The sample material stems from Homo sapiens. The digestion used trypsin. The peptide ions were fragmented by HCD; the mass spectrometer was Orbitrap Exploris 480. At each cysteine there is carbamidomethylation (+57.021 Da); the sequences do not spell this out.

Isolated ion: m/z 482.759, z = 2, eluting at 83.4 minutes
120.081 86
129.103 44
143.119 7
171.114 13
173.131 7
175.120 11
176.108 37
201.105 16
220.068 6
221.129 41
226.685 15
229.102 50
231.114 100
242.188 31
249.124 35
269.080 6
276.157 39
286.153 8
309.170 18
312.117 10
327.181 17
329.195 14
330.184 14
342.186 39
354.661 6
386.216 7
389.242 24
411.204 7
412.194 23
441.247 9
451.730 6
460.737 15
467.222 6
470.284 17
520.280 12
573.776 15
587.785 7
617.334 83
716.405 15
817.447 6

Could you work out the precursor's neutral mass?
Applying (m/z − 1.00728) × 2 yields 963.503 Da.

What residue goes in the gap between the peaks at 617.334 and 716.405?
Observed difference: 99.071. Matching residue: valine (V). Residue mass: 99.068.

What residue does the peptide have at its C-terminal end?
That is glutamate (E).

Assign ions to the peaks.
120.081 -> F immonium; 201.105 -> PM-CO internal; 221.129 -> a2; 229.102 -> PM internal; 231.114 -> b2-H2O; 242.188 -> LK internal; 249.124 -> b2; 276.157 -> y2; 309.170 -> y5 2+; 330.184 -> b3-H2O; 342.186 -> PML internal; 389.242 -> y3; 470.284 -> PMLK internal; 520.280 -> y4; 617.334 -> y5; 716.405 -> y6; 817.447 -> y7

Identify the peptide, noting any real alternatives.
FTVPMLKE, 90%

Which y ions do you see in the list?
y2, y3, y4, y5, y6 and y7.

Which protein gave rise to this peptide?
X-ray repair cross-complementing protein 6 (XRCC6, P12956), residues 576 to 583.

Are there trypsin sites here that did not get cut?
The sequence shows 1: after K7.